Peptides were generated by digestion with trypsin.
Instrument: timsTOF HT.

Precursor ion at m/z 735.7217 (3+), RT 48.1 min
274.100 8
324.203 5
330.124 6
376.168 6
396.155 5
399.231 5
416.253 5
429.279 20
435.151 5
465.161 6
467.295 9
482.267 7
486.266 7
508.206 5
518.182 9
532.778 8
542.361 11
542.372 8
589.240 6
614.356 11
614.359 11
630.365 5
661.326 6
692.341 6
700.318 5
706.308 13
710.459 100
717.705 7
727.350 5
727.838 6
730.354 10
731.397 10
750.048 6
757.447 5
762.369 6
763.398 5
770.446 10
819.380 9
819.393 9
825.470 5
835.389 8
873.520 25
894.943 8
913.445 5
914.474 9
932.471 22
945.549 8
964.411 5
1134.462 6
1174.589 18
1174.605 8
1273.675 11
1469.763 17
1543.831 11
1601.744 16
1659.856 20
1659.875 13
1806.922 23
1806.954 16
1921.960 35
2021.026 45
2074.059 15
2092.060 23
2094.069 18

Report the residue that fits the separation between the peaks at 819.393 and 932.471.
Gap 113.078: leucine or isoleucine (L/I), residue mass 113.084.

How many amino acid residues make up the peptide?
21 amino acid residues.

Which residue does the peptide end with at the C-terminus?
That is lysine (K).

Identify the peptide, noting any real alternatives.
1. IAVDFDGTIVDDAYPAIGKPK: 0.99

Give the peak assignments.
y7 at 710.459 | y19 at 2021.026 | y18 at 1921.960 | y8 at 873.520 | y20 at 2092.060 | y17 at 1806.922 | b9 at 932.471 | y4 at 429.279 | y16 at 1659.856 | y20-H2O at 2074.059 | y5 at 542.361 | y12 at 1273.675 | b9-H2O at 914.474 | internal PAIGK at 467.295 | b8 at 819.393 | y11 at 1174.605 | b6 at 661.326 | internal DDAY at 465.161 | b7-H2O at 700.318 | internal DFDG at 435.151 | b4 at 399.231